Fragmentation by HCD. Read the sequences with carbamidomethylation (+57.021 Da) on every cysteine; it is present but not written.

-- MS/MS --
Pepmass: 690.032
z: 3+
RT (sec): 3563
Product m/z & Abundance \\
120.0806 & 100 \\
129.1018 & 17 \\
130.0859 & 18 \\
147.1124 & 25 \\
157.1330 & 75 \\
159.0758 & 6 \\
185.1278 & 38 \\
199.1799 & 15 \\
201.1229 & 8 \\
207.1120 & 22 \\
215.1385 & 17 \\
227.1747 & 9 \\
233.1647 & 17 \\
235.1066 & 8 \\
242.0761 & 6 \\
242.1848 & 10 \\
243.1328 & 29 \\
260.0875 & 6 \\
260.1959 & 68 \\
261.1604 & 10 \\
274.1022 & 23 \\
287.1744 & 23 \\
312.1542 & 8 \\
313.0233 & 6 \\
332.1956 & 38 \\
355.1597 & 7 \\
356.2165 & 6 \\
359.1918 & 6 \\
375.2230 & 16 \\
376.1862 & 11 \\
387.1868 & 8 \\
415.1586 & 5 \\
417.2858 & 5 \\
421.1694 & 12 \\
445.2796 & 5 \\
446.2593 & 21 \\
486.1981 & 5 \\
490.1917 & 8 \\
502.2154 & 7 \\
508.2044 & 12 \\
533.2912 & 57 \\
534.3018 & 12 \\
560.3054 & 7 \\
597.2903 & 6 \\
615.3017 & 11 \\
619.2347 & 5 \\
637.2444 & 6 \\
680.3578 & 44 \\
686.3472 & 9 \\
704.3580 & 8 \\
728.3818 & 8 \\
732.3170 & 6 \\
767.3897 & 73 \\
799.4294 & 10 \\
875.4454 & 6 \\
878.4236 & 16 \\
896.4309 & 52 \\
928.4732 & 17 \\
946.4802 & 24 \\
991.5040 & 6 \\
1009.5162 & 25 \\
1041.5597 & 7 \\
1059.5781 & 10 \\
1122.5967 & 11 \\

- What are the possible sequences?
  ALFLDGSLELLESFSADIK
Assignment confidence: very high
Competing matches: none found

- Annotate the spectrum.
  120.0806 imm F; 129.1018 y1-H2O; 130.0859 y1-NH3; 147.1124 y1; 157.1330 a2; 159.0758 SA internal; 185.1278 b2; 199.1799 LL-CO internal; 201.1229 SL internal; 207.1120 SF-CO internal; 215.1385 LE-CO internal; 227.1747 LL internal; 233.1647 LF-CO internal; 235.1066 SF internal; 242.0761 DGS-H2O internal; 242.1848 y2-H2O; 243.1328 LE internal; 260.0875 DGS internal; 260.1959 y2; 261.1604 LF internal; 274.1022 SAD internal; 332.1956 b3; 356.2165 LEL internal; 375.2230 y3; 376.1862 FLD internal; 387.1868 GSLE internal; 417.2858 a4; 421.1694 FSAD internal; 445.2796 b4; 446.2593 y4; 533.2912 y5; 560.3054 b5; 680.3578 y6; 686.3472 b7-H2O; 704.3580 b7; 767.3897 y7; 799.4294 b8-H2O; 878.4236 y8-H2O; 896.4309 y8; 928.4732 b9-H2O; 946.4802 b9; 991.5040 y9-H2O; 1009.5162 y9; 1041.5597 b10-H2O; 1122.5967 y10

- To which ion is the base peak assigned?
  m/z: 120.0806 | Ion: imm F | Description: the immonium ion of phenylalanine

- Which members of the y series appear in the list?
  y1, y2, y3, y4, y5, y6, y7, y8, y9 and y10.

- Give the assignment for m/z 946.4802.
  The identity of the m/z 946.4802 peak is b9: the first 9 residues (ALFLDGSLE), charge 1+.